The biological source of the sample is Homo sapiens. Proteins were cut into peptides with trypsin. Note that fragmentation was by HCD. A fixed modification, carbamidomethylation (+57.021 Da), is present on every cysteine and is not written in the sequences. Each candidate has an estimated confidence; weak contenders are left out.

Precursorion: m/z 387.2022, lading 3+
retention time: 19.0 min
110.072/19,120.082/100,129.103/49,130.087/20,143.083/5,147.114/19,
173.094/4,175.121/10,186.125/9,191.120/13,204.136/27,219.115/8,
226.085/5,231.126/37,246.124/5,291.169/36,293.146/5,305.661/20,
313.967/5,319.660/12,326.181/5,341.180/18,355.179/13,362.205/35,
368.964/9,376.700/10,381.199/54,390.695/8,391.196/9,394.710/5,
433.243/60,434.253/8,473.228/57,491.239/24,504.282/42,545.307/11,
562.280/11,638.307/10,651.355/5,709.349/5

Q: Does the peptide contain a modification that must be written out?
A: The answer is no.

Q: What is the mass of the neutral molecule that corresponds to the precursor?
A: 1158.585 Da [(m/z − 1.00728) × 3].

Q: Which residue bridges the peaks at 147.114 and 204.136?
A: That is a gap of 57.022, so it matches glycine (G) (residue mass 57.021).

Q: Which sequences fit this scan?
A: ENKHFAAASGK - near certain, 99%

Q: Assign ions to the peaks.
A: 110.072 [imm H] | 120.082 [imm F] | 129.103 [y1-H2O] | 130.087 [y1-NH3] | 143.083 [int. AA] | 147.114 [y1] | 173.094 [y4-NH3(2+)] | 186.125 [y2-H2O] | 191.120 [int. FA-CO] | 204.136 [y2] | 219.115 [int. FA] | 226.085 [b2-H2O] | 246.124 [b4-H2O(2+)] | 291.169 [y3] | 319.660 [b5-H2O(2+)] | 326.181 [y7(2+)] | 355.179 [b6-H2O(2+)] | 362.205 [y4] | 381.199 [precursor-H2O(3+)] | 390.695 [b7-H2O(2+)] | 394.710 [y8(2+)] | 433.243 [y5] | 491.239 [b4-H2O] | 504.282 [y6] | 638.307 [b5-H2O] | 651.355 [y7] | 709.349 [b6-H2O]